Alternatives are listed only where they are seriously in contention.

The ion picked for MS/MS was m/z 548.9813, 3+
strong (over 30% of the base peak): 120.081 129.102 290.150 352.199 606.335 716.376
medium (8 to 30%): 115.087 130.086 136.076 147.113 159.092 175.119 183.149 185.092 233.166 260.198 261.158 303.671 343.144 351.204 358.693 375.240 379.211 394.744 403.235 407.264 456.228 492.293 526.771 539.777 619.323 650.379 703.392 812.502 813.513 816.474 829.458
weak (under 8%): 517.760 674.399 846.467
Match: LQHINPLLPAC[+71.0371]LNK
Est. probability: 0.99
Modifications: propionamide on C11
Formula: C74H125N21O19S
Error: +2.4 ppm
Matched intensity: 54%
Bonds covered: 9 of 13
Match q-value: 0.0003
Protein match: Mini-chromosome maintenance complex-binding protein (MCMBP, Q9BTE3)
Measured neutral mass: 1643.922 Da
Peak labels:
y1-H2O	129.102
y1-NH3	130.086
y1	147.113
y2	261.158
b5 2+	303.671
int. PAC[+71.0371]	343.144
b6 2+	352.199
y6 2+	358.693
b3	379.211
int. LPAC[+71.0371]	456.228
b4	492.293
b5	606.335
y5	619.323
b6	703.392
y6	716.376
b7	816.474
y7	829.458

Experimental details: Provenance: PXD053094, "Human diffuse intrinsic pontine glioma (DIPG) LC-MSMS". The origin of the sample is Homo sapiens. The sample: material: anti-Flag immunoprecipitate from whole-cell lysate; extract: Flag affinity pull-down, SDS-PAGE gel bands. Digestion protease: trypsin. The instrument was Q Exactive HF, and the fragmentation method was HCD.